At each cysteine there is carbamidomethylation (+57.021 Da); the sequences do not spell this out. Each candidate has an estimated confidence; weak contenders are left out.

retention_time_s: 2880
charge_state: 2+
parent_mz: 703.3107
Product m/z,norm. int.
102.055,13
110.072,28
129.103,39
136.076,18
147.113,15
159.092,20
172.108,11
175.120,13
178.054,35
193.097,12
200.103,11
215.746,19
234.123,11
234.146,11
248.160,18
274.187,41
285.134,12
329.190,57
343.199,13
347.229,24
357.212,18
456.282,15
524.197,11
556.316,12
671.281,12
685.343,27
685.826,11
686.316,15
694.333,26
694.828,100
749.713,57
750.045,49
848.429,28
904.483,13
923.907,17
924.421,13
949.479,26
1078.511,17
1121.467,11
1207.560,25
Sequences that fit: not identified

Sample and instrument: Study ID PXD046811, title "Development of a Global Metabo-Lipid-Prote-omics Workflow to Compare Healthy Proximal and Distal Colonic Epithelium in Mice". Source species: Mus musculus. The sample: genotype: wild type; health: healthy. Digestion protease: trypsin. Instrument: Q Exactive HF-X (fragmentation by HCD).